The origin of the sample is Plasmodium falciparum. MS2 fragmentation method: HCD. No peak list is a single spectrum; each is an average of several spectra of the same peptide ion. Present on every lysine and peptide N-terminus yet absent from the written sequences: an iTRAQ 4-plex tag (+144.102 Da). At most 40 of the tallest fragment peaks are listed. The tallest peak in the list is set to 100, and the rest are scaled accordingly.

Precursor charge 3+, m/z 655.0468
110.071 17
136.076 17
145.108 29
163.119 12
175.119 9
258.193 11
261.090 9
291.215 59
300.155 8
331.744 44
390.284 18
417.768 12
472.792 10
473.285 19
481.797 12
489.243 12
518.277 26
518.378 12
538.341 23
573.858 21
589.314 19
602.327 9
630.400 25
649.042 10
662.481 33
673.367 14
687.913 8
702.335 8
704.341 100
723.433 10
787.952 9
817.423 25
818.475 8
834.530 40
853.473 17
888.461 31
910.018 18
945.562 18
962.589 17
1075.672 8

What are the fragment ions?
291.215 is y1 +K, 390.284 is y2 +V, 662.481 is y3 +K, 331.744 is y3^2, 834.530 is y5 +GD, 417.768 is y5^2, 962.589 is y6 +Q, 481.797 is y6^2, 1075.672 is y7 +I, 538.341 is y7^2, 573.858 is y8^2 +A, 630.400 is y9^2 +I, 687.913 is y10^2 +D, 723.433 is y11^2 +A, 787.952 is y12^2 +E, 853.473 is y13^2 +M, 258.193 is b1 +L, 518.277 is b3 +ME, 589.314 is b4 +A, 704.341 is b5 +D, 817.423 is b6 +I, 888.461 is b7 +A, 945.562 is y6-17, 472.792 is y6-18^2, 473.285 is y6-17^2, 649.042 is prec-18^3, 261.090 is ME internal, 300.155 is ADI internal, 145.108 is cleaved tag

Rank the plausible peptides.
LMEADIAIQGDKVK (confidence 99%)